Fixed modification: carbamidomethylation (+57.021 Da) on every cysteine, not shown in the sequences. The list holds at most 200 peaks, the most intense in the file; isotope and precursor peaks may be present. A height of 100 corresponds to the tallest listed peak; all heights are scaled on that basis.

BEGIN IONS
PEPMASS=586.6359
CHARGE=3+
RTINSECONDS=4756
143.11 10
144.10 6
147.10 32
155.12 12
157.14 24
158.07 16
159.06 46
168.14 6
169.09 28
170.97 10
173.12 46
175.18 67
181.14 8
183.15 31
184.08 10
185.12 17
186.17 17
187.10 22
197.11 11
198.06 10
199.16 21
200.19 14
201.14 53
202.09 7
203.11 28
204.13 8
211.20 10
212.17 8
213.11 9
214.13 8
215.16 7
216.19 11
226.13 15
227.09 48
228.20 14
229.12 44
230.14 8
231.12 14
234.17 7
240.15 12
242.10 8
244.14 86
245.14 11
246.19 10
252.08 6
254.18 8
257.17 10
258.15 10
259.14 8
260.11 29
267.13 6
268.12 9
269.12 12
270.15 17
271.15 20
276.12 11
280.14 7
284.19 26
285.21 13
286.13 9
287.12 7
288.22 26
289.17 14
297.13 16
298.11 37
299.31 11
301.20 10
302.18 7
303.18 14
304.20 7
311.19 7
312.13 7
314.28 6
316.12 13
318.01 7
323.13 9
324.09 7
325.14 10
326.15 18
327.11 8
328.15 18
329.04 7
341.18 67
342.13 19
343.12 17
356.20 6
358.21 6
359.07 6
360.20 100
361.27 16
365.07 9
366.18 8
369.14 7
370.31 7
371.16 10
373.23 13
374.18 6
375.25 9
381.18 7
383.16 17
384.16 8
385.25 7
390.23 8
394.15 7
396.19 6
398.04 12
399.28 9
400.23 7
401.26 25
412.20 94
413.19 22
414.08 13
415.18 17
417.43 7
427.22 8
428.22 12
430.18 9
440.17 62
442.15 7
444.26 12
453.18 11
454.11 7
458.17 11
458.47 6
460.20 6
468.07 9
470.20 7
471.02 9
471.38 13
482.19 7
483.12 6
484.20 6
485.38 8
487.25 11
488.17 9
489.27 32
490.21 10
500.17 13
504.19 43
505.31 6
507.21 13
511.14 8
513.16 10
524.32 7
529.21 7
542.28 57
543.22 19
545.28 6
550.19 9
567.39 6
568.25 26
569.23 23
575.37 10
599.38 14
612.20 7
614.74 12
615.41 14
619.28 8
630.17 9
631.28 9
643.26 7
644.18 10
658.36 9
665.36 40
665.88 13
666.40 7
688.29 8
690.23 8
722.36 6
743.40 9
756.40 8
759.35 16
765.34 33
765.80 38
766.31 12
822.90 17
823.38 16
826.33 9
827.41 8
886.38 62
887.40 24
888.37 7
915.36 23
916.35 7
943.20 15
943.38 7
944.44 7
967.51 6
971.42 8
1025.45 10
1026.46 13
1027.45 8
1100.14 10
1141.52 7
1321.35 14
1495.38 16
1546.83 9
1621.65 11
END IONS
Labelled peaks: 175.18 is y1; 276.12 is y2; 390.23 is y3; 504.19 is y4; 619.28 is y5; 690.23 is y6; 886.38 is y8; 614.74 is y10++; 665.36 is y11++; 765.80 is y13++; 822.90 is y14++; 229.12 is b2; 316.12 is b3; 485.38 is b8++; 487.25 is y4-NH3; 298.11 is b3-H2O; 201.14 is a2; 288.22 is a3; 159.06 is imm. W; 505.31 is y4 isotope; 887.40 is y8 isotope
Suggested sequence: LDSITWRPVADNNTR
Confidence: 0.99
PTMs: none
Chemical formula: C75H120N24O25
Explained intensity: 19%
Cleavages seen: 13 of 14
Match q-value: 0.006
From protein: Glutathione-binding protein GsiB (gsiB, Q8X6V9)
Species: Escherichia coli

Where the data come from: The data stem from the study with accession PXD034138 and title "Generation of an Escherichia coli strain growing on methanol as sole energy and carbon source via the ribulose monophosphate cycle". The sample was obtained from Escherichia coli. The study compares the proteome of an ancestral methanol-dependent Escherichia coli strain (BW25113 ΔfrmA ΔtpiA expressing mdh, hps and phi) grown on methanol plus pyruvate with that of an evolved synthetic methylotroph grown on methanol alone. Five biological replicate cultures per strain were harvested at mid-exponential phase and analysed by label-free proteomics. Sample details: material: cells. Peptides were generated by digestion with trypsin. Acquisition was done on Orbitrap Fusion Lumos. MS2 resolution: low (0.5 m/z tolerance).